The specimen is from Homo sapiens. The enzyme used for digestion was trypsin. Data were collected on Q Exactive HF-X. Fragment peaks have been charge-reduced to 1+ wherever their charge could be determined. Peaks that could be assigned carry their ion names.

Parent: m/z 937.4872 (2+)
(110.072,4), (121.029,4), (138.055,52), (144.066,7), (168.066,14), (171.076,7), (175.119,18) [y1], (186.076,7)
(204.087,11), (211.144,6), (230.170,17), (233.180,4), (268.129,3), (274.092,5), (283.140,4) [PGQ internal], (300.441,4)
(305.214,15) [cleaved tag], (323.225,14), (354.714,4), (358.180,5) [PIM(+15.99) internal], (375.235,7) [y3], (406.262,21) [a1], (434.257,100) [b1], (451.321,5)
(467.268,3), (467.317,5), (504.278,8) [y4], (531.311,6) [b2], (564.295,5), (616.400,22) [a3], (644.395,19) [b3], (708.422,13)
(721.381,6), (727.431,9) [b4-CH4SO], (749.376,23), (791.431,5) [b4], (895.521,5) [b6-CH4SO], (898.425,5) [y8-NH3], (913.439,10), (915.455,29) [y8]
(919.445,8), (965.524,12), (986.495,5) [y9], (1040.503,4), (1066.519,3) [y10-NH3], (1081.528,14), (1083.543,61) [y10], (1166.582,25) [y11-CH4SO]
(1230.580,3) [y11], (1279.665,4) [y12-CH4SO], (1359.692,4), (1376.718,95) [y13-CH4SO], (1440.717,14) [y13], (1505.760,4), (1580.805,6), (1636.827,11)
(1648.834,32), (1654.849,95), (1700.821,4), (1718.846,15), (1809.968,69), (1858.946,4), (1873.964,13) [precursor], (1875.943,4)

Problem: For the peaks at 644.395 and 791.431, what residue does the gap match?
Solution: Delta = 147.036; match: methionine (M) with oxidation (residue mass 147.035).

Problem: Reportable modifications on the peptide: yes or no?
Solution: Yes, it is modified: a TMTpro tag on the N-terminus and oxidation on M4.

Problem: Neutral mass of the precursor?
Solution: Result 1872.960 Da; calc: (m/z − 1.00728) × 2.

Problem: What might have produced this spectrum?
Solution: (+304.21)-EPIM(+15.99)PAPGQEETVR
Reliability: almost certain